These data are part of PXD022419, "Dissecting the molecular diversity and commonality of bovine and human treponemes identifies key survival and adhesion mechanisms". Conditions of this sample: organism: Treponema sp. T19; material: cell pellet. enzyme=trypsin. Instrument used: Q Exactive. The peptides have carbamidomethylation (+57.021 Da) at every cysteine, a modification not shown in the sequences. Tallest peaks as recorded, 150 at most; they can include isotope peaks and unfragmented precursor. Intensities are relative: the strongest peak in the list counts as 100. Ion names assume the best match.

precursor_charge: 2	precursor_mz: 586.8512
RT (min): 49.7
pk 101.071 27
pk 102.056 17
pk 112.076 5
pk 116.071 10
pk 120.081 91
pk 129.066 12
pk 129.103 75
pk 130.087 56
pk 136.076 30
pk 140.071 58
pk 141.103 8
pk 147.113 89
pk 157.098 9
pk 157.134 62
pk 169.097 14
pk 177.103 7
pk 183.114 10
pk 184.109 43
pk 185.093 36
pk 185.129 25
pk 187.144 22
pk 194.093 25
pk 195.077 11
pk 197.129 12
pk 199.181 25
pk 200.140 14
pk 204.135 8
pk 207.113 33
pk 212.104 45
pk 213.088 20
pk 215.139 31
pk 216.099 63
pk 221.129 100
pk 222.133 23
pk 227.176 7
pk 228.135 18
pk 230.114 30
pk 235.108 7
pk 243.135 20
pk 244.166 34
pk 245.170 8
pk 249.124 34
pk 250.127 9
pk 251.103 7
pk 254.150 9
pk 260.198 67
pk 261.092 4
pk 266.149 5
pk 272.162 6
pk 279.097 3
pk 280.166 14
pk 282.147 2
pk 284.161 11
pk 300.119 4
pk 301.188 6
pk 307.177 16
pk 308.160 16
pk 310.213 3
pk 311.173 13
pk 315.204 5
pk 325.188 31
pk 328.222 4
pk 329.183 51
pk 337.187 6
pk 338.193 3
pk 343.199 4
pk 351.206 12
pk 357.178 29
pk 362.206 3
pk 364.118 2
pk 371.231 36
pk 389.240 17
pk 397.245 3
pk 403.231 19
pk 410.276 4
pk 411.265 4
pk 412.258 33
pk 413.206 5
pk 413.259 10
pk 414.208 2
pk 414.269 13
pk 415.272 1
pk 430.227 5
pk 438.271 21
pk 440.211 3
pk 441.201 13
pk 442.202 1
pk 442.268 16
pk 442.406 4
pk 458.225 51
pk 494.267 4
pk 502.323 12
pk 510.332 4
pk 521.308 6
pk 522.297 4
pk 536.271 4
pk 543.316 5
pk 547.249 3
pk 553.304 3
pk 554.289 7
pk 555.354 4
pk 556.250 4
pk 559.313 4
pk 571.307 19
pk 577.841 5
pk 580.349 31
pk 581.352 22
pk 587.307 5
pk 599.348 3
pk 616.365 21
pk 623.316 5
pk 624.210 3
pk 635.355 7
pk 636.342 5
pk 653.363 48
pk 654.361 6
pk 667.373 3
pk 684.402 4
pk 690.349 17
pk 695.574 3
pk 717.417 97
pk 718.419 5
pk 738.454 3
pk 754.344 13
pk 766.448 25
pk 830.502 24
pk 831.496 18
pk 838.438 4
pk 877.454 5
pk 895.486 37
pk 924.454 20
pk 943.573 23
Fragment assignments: {"147.113": "y1 +K", "260.198": "y2 +I", "389.240": "y3 +E", "502.323": "y4 +I", "616.365": "y5 +N", "717.417": "y6 +T", "830.502": "y7 +I", "230.114": "b2 +QT", "343.199": "b3 +L", "129.103": "y1-H2O", "130.087": "y1-NH3", "371.231": "y3-H2O", "599.348": "y5-NH3", "212.104": "b2-H2O", "213.088": "b2-NH3", "325.188": "b3-H2O", "438.271": "b4-H2O", "653.363": "b6-H2O", "766.448": "b7-H2O", "895.486": "b8-H2O", "101.071": "a1", "315.204": "a3", "577.841": "precursor-H2O++", "310.213": "int(TLI-H2O)", "311.173": "int(ITN-H2O)", "328.222": "int(TLI)", "329.183": "int(ITN)", "357.178": "int(NIE)", "442.268": "int(LITN)", "458.225": "int(TNIE)", "102.056": "E immonium", "654.361": "b6-H2O 13C", "718.419": "y6 13C"}
Match: QTLITNIEIK
Confidence: 99%
PTMs: none; Molecular formula: C52H93N13O17; Matched intensity: 41%; Backbone bonds with an ion: 8 of 9; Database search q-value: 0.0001; Measured neutral mass: 1171.688 Da